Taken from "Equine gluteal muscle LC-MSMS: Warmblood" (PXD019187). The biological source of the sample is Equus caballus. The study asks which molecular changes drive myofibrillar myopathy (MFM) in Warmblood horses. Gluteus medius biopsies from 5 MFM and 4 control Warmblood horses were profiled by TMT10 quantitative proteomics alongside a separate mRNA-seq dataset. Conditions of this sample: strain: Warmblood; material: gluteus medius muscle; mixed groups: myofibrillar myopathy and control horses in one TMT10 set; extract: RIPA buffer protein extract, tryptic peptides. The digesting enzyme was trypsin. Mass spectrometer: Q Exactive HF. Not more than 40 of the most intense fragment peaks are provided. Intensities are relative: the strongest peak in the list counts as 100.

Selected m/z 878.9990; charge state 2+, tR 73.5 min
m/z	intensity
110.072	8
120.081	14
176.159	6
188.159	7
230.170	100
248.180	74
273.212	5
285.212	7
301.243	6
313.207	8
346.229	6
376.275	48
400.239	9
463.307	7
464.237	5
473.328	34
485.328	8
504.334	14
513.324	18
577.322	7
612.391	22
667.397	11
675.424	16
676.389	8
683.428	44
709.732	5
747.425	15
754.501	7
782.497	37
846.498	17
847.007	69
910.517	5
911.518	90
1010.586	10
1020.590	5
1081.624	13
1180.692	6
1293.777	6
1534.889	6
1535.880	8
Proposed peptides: {"(tmt)-M(ox)SLVAVPFYQK(tmt)": "high, 99%"}
PTMs: a TMT 6/10/11-plex tag on the N-terminus, oxidation on M1 and a TMT 6/10/11-plex tag on K11
Chemical formula: C77[13C]8H135N15[15N]2O20S
Theoretical neutral mass: 1755.9999 Da
Share of listed intensity explained: 71%
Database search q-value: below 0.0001
Protein match: Myomesin 2 (MYOM2, F7AS17)
Residues: 1-11
Precursor neutral mass: 1755.983 Da
Assignments: 230.170 whole tag, 911.518 y5, 847.007 prec-CH4SO++, 376.275 y1, 683.428 b5-CH4SO, 782.497 b6-CH4SO, 612.391 b4-CH4SO, 513.324 b3-CH4SO, 846.498 b6, 747.425 b5, 120.081 imm(F), 504.334 y2, 1081.624 y7, 667.397 y3, 1010.586 y6, 400.239 b2-CH4SO, 676.389 b4, 577.322 b3, 1180.692 y8, 1293.777 y9, 464.237 b2